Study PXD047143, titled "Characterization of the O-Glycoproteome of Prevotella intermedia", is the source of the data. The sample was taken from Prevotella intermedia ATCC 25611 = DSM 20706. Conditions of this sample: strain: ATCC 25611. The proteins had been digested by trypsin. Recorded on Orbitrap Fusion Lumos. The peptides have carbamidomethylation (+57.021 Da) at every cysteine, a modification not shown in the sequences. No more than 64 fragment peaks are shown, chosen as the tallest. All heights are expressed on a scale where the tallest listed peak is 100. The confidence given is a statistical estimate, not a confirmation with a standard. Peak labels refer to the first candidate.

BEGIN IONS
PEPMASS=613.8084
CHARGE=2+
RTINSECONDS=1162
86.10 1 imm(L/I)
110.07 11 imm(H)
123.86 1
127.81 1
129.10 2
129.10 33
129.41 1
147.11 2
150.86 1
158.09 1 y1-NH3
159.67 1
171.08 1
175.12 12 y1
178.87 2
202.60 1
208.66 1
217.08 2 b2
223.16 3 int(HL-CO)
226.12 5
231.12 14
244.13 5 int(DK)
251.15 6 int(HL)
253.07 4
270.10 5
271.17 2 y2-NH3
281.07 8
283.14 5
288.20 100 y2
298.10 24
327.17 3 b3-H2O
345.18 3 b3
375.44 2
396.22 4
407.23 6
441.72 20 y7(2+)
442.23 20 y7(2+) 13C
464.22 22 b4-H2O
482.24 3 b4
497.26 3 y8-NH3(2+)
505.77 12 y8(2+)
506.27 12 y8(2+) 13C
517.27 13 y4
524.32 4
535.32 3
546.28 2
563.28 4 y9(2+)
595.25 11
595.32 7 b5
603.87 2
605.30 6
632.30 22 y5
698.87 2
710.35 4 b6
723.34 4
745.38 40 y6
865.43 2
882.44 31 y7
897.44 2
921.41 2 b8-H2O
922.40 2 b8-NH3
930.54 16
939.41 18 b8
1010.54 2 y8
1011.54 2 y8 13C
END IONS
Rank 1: TDKHLDNDIR
Probability correct: 0.99
Mods: none; Molecular formula: C50H83N17O19; Calculated mass: 1225.6051 Da; Cleavages seen: 8 of 9; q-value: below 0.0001; Protein match: CTP synthase (pyrG, A0A2A6EDT4); Protein positions: 214-223; Protein's organism: Prevotella intermedia; Observed mass: 1225.602 Da; Order taken from the database: N7-D8